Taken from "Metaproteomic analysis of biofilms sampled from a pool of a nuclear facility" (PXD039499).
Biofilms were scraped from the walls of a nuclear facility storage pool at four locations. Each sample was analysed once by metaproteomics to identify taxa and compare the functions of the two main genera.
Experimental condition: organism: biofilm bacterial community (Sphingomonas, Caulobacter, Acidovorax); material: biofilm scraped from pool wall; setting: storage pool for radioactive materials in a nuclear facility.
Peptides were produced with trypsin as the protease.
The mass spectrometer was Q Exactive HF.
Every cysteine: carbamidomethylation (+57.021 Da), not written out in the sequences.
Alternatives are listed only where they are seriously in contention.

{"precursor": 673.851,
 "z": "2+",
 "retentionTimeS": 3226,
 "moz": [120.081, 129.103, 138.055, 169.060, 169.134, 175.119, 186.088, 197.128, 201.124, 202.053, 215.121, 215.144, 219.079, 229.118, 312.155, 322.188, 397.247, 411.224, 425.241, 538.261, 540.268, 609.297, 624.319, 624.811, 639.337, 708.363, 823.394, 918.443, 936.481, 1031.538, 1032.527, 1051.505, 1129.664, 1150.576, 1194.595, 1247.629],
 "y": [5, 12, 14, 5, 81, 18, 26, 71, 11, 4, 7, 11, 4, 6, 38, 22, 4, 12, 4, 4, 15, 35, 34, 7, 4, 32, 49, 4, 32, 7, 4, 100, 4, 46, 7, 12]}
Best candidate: VPVDLDVASEFR (65%) or VPVDIDVASEFR (35%)
These differ only by I and L, which have the same mass.
Peak assignments (first sequence): y1 175.119 | y2 322.188 | y4 538.261 | y5 609.297 | y6 708.363 | y7 823.394 | y8 936.481 | y9 1051.505 | y10 1150.576 | y11 1247.629 | y11^2 624.319 | b2 197.128 | b4 411.224 | b6 639.337 | a2 169.134 | int. DL-CO 201.124 | int. DL 229.118 | int. PVD 312.155 | int. PVDL 425.241 | int. PVDLD 540.268 | imm F 120.081